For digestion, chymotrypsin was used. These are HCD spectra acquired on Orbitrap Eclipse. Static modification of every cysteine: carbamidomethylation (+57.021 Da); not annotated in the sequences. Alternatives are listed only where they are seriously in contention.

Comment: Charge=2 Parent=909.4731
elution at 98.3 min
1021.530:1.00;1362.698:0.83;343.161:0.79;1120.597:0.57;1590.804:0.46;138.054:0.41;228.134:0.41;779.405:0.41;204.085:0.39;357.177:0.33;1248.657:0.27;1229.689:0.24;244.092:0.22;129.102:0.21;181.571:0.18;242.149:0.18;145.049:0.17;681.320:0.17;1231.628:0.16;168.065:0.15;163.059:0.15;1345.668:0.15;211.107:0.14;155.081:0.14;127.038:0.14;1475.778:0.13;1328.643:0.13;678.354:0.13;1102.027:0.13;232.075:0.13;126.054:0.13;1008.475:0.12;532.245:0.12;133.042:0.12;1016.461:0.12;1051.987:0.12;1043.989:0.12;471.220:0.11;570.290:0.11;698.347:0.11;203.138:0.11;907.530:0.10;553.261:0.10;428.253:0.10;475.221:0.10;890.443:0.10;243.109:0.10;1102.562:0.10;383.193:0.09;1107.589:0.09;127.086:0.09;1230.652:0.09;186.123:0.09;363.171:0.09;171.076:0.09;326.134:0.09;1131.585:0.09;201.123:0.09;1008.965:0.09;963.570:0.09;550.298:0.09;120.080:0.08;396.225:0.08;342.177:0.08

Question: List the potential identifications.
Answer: VQDINQVLETQRDFL - firm

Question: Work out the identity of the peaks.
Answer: 120.080 = immonium F, 211.107 = b2-NH3, 228.134 = b2, 243.109 = internal NQ, 244.092 = internal QD, 326.134 = b3-NH3, 342.177 = internal NQV, 343.161 = b3, 357.177 = internal QDI, 471.220 = internal QDIN, 550.298 = y4, 553.261 = b5-NH3, 570.290 = b5, 678.354 = y5, 681.320 = b6-NH3, 698.347 = b6, 779.405 = y6, 890.443 = y7-H2O, 1021.530 = y8, 1120.597 = y9, 1230.652 = y10-H2O, 1231.628 = y10-NH3, 1248.657 = y10, 1345.668 = y11-NH3, 1362.698 = y11, 1475.778 = y12, 1590.804 = y13

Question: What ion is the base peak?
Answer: The m/z 1021.530 peak is y8, meaning the last 8 residues (LETQRDFL), charge 1+.

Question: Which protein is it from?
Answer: Kalirin (KALRN, O60229), residues 2218 to 2232.